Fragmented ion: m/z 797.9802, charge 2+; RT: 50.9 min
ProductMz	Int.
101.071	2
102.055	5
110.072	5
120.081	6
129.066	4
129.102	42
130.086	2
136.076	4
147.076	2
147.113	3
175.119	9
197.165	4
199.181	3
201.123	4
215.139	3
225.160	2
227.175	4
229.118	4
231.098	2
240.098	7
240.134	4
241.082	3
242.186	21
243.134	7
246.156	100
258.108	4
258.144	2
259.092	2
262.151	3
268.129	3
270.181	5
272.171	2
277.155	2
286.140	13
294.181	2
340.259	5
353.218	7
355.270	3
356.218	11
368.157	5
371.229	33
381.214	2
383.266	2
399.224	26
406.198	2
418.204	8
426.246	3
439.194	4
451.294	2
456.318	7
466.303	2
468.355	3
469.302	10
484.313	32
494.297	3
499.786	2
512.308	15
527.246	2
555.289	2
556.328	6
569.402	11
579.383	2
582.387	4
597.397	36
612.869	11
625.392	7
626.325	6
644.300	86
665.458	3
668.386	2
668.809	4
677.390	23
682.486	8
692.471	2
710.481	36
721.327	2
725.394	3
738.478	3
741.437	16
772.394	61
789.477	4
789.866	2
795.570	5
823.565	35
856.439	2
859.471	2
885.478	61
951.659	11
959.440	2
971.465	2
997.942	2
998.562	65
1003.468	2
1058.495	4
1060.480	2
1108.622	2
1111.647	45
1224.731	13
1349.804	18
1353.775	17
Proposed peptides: {"IKEIILLKPEGDAR": "almost certain, 99%"}
Modified residues: none | Molecular formula: C72H127N19O21 | Calculated monoisotopic mass: 1593.9454 Da | Precursor mass error: +0.3 ppm | Species: Homo sapiens
Assigned peaks: 102.06 (immonium E); 175.12 (y1); 199.18 (II-CO internal); 215.14 (EI-CO internal); 225.16 (b2-NH3); 227.18 (II internal); 240.13 (KE-H2O internal); 242.19 (b2); 243.13 (EI internal); 246.16 (y2); 258.14 (KE internal); 340.26 (IIL internal); 353.22 (b3-H2O); 355.27 (LLK internal); 356.22 (EII internal); 371.23 (b3); 418.20 (y4); 456.32 (a4); 466.30 (b4-H2O); 468.36 (ILLK internal); 469.30 (EIIL internal); 484.31 (b4); 499.79 (y9++); 556.33 (y10++); 569.40 (a5); 579.38 (b5-H2O); 597.40 (b5); 612.87 (y11++); 644.30 (y6); 668.39 (y12-H2O++); 677.39 (y12++); 682.49 (a6); 692.47 (b6-H2O); 710.48 (b6); 741.44 (y13++); 772.39 (y7); 795.57 (a7); 823.57 (b7); 885.48 (y8); 951.66 (b8); 998.56 (y9); 1111.65 (y10); 1224.73 (y11); 1349.80 (b12); 1353.78 (y12)

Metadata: Biological source: Homo sapiens. Recorded for this sample: material: bladder tissue; method: LC-MS/MS, Q Exactive HF. Proteins were cut into peptides with trypsin. Which fragmentation method? HCD.